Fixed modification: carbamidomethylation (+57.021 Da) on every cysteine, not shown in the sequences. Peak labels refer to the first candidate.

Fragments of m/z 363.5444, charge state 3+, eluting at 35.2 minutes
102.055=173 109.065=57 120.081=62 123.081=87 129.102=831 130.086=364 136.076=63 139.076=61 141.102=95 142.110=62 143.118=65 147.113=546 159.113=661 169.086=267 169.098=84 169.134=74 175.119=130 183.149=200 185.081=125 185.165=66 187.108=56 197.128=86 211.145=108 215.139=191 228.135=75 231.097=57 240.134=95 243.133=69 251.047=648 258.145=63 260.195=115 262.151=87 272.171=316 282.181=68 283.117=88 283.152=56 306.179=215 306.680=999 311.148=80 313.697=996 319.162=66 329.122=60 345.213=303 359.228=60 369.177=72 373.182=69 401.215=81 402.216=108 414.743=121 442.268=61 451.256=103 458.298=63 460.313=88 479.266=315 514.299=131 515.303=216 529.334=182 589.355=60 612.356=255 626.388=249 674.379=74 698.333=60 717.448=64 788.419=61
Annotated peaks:
m/z 147.113: y1 +K
m/z 260.195: y2 +L
m/z 460.313: y4 +SL
m/z 589.355: y5 +E
m/z 717.448: y6 +K
m/z 359.228: y6(2+)
m/z 243.133: b2 +LE
m/z 129.102: y1-H2O
m/z 130.086: y1-NH3
m/z 414.743: y7-H2O(2+)
m/z 479.266: y8-H2O(2+)
m/z 698.333: b6-H2O
m/z 215.139: a2
m/z 102.055: immonium E
Sequence: LEEKESLLK
Est. probability: 99%
Mods: none | Precursor mass error: -1.0 ppm | Explained intensity: 27% | Backbone bonds with an ion: 6 of 8 | Organism: Mus musculus

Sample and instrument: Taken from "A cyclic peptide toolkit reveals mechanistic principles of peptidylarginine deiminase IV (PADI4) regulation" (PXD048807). organism=Mus musculus. Recorded for this sample: strain: E14 mouse embryonic stem cells; material: cell lysate; genotype: stable expression of human PADI4; extract: cyclic peptide pull-down. Protease for the digest: trypsin. Spectra from Q Exactive, fragmentation method HCD.